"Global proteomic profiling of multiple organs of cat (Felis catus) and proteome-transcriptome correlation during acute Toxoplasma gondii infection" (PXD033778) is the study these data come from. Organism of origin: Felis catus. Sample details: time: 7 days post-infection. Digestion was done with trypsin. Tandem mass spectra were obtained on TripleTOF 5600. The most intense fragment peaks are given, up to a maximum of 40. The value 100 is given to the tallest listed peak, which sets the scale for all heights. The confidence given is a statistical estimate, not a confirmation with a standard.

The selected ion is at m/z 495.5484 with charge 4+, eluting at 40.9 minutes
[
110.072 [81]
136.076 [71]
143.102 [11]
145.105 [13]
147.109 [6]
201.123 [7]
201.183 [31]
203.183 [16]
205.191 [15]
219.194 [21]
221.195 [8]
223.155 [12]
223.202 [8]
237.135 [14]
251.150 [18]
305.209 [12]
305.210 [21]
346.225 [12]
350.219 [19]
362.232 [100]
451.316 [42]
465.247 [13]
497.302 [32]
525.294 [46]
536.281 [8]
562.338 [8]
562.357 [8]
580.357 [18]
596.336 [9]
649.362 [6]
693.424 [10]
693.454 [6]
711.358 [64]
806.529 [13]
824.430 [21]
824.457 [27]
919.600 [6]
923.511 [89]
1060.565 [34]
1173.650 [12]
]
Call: [iTRAQ8plex]-GYADIVHLLLEK[iTRAQ8plex]
Confidence: 99%
Close rivals: none close
Modified residues: an iTRAQ 8-plex tag on the N-terminus and an iTRAQ 8-plex tag on K12 | Precursor mass error: -3.4 ppm | Intensity explained: 75% | Backbone bonds with an ion: 10 of 11 | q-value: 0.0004 | From protein: Osteoclast stimulating factor 1 (OSTF1, A0ABI7YNR4) | Residues: 220-231 | Organism: Felis catus | Neutral mass: 1978.164 Da | Residues the ladder does not order: none
Ion assignments:
[
110.072 [81] <imm. H>
136.076 [71] <imm. Y>
143.102 [11] <none>
145.105 [13] <none>
147.109 [6] <none>
201.123 [7] <none>
201.183 [31] <none>
203.183 [16] <none>
205.191 [15] <none>
219.194 [21] <none>
221.195 [8] <none>
223.155 [12] <internal-HL-CO>
223.202 [8] <none>
237.135 [14] <internal-VH>
251.150 [18] <internal-HL>
305.209 [12] <none>
305.210 [21] <tag ion>
346.225 [12] <none>
350.219 [19] <internal-IVH>
362.232 [100] <b1>
451.316 [42] <y1>
465.247 [13] <none>
497.302 [32] <a2>
525.294 [46] <b2>
536.281 [8] <none>
562.338 [8] <none>
562.357 [8] <none>
580.357 [18] <y2>
596.336 [9] <b3>
649.362 [6] <none>
693.424 [10] <none>
693.454 [6] <none>
711.358 [64] <b4>
806.529 [13] <y4>
824.430 [21] <b5>
824.457 [27] <none>
919.600 [6] <y5>
923.511 [89] <b6>
1060.565 [34] <b7>
1173.650 [12] <b8>
]